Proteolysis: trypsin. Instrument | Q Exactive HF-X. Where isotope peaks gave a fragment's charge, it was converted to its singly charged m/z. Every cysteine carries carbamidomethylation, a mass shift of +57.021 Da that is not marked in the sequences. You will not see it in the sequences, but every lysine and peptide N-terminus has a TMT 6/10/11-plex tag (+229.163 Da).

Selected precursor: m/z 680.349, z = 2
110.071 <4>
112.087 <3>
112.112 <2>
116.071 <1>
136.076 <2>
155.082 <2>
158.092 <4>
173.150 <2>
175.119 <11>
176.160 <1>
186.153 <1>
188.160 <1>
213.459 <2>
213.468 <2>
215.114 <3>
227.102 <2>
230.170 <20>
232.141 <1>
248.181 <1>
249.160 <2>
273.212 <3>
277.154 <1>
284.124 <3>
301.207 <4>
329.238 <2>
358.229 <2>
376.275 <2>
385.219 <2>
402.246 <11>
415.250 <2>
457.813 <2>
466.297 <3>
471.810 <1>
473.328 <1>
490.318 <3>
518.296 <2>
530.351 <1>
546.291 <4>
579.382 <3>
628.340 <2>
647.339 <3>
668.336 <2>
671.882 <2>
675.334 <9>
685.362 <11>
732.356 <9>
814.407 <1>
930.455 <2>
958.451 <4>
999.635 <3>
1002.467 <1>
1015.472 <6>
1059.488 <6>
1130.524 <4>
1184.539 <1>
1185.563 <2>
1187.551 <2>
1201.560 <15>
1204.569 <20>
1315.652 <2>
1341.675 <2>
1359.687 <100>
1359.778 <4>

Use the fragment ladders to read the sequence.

For the precursor at m/z 680.349 in charge state 2+, the neutral mass is 1358.683 Da.

y ladder, read from the C-terminal end, beginning with water plus a proton (19.018):
y1 175.119: +156.101 = R
y2 232.141: +57.022 = G
y4 402.246: +170.105 = maybe A + V, or G + L/I; order not shown
y6 628.340: +226.094 = maybe E + P; order not shown
y7 685.362: +57.022 = G
y8 814.407: +129.045 = E
y10 1002.467: +188.060 = maybe G + M, or S + T; order not shown
y11 1059.488: +57.021 = G
Remaining mass between the last y ion and MH+: 300.20 = A with the terminal +229.16

b-ion series, N-terminus onward, starting at 1.007 (a proton):
b1 301.207: +300.200 = A with the terminal +229.16
b2 358.229: +57.022 = G
b3 415.250: +57.021 = G
b4 546.291: +131.041 = M
b5 675.334: +129.043 = E
b6 732.356: +57.022 = G
b8 958.451: +226.095 = maybe E + P; order not shown
b9 1015.472: +57.021 = G
From the final b ion to the full peptide (MH+, water subtracted): 326.21 = a stretch that the mass alone does not identify

The complement of y 232.141 lies 113.09 from b 1015.472: L/I

So far the sequence reads AGGMEG[gap 226.095]GLGR, with masses in place of the unread parts. L is written for L/I.

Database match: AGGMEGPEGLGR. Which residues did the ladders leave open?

Gap 226.095 -> PE (226.095)
The peptide's calculated mass is 1358.682 Da.

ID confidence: secure
Peak identities: 175.119: y1, 232.141: y2, 402.246: y4, 628.340: y6, 685.362: y7, 814.407: y8, 1002.467: y10, 1059.488: y11, 301.207: b1, 358.229: b2, 415.250: b3, 546.291: b4, 675.334: b5, 732.356: b6, 958.451: b8, 1015.472: b9, 158.092: y1-NH3, 215.114: y2-NH3, 385.219: y4-NH3, 668.336: y7-NH3, 273.212: a1, 518.296: a4, 647.339: a5, 930.455: a8, 1359.687: precursor, 284.124: internal-EGP, 112.087: imm R-NH3, 230.170: whole tag